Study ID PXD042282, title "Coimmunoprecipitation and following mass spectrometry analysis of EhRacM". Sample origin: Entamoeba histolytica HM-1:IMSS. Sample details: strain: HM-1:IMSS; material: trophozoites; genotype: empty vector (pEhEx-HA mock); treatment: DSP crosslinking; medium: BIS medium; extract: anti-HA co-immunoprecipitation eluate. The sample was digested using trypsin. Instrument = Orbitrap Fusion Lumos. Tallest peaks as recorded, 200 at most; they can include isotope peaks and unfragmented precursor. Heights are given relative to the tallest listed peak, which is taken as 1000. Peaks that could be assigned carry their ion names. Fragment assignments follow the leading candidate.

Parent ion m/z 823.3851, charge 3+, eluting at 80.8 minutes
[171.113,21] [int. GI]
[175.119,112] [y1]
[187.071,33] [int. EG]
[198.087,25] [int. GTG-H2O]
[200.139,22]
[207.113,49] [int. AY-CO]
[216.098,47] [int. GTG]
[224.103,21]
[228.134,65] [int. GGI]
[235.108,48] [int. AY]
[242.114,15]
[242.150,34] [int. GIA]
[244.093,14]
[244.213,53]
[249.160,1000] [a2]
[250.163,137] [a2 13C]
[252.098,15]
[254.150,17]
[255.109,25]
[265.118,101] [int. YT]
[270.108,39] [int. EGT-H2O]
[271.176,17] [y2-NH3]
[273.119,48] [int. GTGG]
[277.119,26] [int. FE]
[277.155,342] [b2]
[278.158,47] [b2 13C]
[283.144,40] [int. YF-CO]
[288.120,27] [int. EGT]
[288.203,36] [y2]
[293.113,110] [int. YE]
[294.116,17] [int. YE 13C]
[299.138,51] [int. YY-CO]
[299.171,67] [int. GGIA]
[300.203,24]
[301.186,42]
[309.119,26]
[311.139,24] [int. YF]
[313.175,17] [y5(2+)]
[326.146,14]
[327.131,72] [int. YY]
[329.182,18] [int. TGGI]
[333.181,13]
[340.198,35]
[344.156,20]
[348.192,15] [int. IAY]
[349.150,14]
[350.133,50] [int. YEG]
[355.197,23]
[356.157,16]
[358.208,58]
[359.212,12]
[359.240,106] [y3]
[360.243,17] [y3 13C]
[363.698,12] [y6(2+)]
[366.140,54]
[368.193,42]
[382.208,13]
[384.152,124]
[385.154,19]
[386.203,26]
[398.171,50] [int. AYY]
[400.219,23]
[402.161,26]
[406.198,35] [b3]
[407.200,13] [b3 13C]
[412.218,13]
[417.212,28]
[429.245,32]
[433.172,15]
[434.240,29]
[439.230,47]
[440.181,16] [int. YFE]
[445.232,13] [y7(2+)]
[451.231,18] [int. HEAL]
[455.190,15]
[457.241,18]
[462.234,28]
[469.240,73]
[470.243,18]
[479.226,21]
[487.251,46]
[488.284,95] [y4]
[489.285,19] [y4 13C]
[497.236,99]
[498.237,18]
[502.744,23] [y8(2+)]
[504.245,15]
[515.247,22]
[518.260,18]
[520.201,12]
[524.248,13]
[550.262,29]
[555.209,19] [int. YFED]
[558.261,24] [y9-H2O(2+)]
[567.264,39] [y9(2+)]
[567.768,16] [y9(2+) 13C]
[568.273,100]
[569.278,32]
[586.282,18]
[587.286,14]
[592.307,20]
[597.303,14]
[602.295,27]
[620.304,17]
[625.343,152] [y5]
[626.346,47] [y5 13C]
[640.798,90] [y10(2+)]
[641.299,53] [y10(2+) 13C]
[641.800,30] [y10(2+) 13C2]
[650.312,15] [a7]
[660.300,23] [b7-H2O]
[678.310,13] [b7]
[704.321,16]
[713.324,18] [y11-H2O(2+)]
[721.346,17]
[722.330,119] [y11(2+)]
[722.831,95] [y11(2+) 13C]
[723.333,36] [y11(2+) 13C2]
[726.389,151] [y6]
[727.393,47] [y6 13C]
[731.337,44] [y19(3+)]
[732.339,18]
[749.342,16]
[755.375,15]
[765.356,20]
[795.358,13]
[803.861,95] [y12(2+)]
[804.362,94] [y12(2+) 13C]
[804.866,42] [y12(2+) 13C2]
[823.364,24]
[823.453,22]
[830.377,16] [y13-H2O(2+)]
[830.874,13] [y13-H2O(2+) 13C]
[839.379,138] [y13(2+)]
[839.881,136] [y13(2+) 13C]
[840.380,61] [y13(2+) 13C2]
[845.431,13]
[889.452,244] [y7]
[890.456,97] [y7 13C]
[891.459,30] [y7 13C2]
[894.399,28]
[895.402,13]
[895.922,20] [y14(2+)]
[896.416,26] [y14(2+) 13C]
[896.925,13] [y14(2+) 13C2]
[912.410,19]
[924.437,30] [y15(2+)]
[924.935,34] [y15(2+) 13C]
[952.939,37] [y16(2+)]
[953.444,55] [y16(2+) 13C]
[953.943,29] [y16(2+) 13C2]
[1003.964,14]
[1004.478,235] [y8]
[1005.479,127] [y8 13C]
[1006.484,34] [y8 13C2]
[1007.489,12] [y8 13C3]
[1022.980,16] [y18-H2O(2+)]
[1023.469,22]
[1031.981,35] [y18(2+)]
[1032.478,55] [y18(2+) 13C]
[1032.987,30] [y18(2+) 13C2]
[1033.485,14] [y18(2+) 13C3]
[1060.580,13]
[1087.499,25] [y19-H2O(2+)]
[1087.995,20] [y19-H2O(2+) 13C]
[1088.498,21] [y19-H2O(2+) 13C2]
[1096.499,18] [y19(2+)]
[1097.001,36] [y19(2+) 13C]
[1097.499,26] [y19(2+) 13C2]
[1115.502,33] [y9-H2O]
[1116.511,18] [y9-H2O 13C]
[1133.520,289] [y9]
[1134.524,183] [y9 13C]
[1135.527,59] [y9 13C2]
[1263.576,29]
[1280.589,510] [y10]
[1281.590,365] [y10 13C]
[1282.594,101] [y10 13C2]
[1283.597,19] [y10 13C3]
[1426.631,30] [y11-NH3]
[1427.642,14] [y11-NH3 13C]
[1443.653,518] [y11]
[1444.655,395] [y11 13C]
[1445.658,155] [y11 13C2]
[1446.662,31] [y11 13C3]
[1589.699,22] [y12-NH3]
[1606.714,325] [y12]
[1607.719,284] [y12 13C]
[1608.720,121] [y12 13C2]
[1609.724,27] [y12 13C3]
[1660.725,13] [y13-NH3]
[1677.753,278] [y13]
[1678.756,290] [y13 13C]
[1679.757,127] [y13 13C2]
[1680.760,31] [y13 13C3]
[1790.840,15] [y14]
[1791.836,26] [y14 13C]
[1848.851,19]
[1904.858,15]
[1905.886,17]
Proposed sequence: LYEGTGGIAYYFEDYTHEALR (confident)
PTMs: none
Theoretical neutral mass: 2467.1332 Da
Bond coverage: 18 of 20
Protein: Protein transport protein SEC23 (EHI_008730, A0A8U0WPW4)
Residues: 328-348
Species: Entamoeba histolytica
Neutral mass: 2467.133 Da